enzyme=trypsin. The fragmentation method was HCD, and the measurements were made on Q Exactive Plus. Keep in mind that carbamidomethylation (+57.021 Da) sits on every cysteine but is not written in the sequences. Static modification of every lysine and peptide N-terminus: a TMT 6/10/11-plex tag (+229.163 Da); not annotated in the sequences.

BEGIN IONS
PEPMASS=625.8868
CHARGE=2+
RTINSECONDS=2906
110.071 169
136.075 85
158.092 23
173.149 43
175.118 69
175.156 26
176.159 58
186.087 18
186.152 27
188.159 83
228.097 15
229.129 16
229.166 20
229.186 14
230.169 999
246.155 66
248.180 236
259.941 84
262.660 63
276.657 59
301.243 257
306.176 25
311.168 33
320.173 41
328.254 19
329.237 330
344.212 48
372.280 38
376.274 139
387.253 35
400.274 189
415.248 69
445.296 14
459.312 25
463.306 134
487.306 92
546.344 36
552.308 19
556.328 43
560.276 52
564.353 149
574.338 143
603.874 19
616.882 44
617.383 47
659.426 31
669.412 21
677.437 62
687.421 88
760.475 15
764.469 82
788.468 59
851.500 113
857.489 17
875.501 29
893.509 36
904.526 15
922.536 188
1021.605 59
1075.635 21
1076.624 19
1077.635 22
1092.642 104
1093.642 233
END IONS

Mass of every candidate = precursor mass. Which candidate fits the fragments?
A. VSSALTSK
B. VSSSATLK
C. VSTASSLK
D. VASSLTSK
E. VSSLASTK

VASSLTSK, listed as D. b and y ions matched in the spectrum: 10 for A, 4 for B, 4 for C, 14 for D and 6 for E.

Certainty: 99%
Marked peaks:
| m/z | ion |
|---|---|
| 376.274 | y1 |
| 463.306 | y2 |
| 564.353 | y3 |
| 677.437 | y4 |
| 764.469 | y5 |
| 851.500 | y6 |
| 922.536 | y7 |
| 329.237 | b1 |
| 400.274 | b2 |
| 487.306 | b3 |
| 574.338 | b4 |
| 687.421 | b5 |
| 788.468 | b6 |
| 875.501 | b7 |
| 445.296 | y2-H2O |
| 546.344 | y3-H2O |
| 659.426 | y4-H2O |
| 904.526 | y7-H2O |
| 556.328 | b4-H2O |
| 669.412 | b5-H2O |
| 857.489 | b7-H2O |
| 301.243 | a1 |
| 372.280 | a2 |
| 459.312 | a3 |
| 760.475 | a6 |
| 616.882 | p-H2O++ |
| 230.169 | intact tag |
| 617.383 | p-H2O++ 13C |